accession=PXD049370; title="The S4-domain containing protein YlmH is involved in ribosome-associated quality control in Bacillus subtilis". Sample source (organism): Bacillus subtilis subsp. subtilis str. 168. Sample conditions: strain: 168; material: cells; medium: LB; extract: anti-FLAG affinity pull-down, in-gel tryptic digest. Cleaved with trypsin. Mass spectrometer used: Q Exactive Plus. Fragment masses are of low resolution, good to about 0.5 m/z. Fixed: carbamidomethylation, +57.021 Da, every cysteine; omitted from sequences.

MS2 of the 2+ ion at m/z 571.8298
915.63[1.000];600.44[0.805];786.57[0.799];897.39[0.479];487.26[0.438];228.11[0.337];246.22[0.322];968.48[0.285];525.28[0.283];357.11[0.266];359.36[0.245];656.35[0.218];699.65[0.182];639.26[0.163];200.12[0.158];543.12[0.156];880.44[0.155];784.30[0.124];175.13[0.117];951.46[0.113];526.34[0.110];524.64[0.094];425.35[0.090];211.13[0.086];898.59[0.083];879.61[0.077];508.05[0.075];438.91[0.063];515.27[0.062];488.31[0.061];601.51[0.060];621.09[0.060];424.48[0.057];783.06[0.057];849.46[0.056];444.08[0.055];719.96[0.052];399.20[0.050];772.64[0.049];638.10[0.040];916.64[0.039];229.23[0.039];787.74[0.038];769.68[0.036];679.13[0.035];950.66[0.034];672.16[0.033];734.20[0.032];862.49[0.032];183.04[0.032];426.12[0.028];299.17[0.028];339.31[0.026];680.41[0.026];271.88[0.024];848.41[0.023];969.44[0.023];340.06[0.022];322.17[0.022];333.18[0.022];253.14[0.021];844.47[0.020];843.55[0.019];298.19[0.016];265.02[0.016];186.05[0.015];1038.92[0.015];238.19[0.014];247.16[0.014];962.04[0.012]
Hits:
1. NLQ(deam)SVLQLAR, probability 99%
PTMs: deamidation on Q3
Calculated monoisotopic mass: 1141.6455 Da
Mass error: -0.4 ppm
Bond coverage: 8 of 9
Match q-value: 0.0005
Matched peaks: y1 +R at 175.13, y2 +A at 246.22, y3 +L at 359.36, y4 +Q at 487.26, y5 +L at 600.44, y6 +V at 699.65, y7 +S at 786.57, y8 +Q(deam) at 915.63, b2 +NL at 228.11, b3 +Q(deam) at 357.11, b4 +S at 444.08, b5 +V at 543.12, b6 +L at 656.35, b7 +Q at 784.30, b8 +L at 897.39, b9 +A at 968.48, b2-NH3 at 211.13, b3-H2O at 339.31, b3-NH3 at 340.06, b5-H2O at 525.28, b6-NH3 at 639.26, b8-H2O at 879.61, b8-NH3 at 880.44, b9-H2O at 950.66, b9-NH3 at 951.46, a2 at 200.12, y4 isotope at 488.31, b5-H2O isotope at 526.34, y5 isotope at 601.51, y7 isotope at 787.74, b8 isotope at 898.59, y8 isotope at 916.64, b9 isotope at 969.44